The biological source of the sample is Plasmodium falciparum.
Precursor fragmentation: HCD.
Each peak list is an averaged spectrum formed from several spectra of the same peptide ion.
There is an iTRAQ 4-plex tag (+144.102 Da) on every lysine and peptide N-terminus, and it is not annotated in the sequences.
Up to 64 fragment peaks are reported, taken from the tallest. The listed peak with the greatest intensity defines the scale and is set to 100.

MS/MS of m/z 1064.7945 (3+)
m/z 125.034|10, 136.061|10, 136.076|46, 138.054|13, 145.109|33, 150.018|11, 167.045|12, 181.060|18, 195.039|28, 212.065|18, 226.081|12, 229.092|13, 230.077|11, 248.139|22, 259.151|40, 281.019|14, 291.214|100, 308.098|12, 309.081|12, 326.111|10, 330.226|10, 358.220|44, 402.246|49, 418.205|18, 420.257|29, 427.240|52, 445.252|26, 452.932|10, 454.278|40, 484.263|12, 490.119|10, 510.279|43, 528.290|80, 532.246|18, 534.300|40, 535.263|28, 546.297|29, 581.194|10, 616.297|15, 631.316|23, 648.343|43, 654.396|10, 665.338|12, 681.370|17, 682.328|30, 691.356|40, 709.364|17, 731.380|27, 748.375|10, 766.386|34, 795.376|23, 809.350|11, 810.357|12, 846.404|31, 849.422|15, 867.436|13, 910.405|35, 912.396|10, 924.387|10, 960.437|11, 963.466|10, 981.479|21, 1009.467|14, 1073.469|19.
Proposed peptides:
1. NVSTYGTNNNDENQYNFYDM(+15.99)NNEK | 99%
Mods: oxidation on M20
Monoisotopic mass: 3191.3618 Da
Explained intensity: 66%
Bonds covered: 15 of 23
Residues whose order the peaks leave open: N9-F17
Matched peaks: 291.214 -> y(1), 528.290 -> b(4)-H2O, 427.240 -> b(3)-H2O, 402.246 -> y(2)-H2O, 136.076 -> immonium Y, 358.220 -> b(2), 648.343 -> y(4), 259.151 -> b(1), 534.300 -> y(3), 691.356 -> b(5)-H2O, 910.405 -> y(6), 766.386 -> b(6), 145.109 -> cleaved tag, 846.404 -> y(6)-CH4SO, 546.297 -> b(4), 420.257 -> y(2), 731.380 -> y(5)-CH4SO, 445.252 -> b(3), 631.316 -> y(4)-NH3, 795.376 -> y(5), 981.479 -> b(8), 1073.469 -> y(7), 709.364 -> b(5), 681.370 -> a(5), 849.422 -> b(7)-H2O, 1009.467 -> y(7)-CH4SO, 867.436 -> b(7), 229.092 -> NN internal, 230.077 -> ND internal, 963.466 -> b(8)-H2O, 748.375 -> b(6)-H2O, 330.226 -> a(2)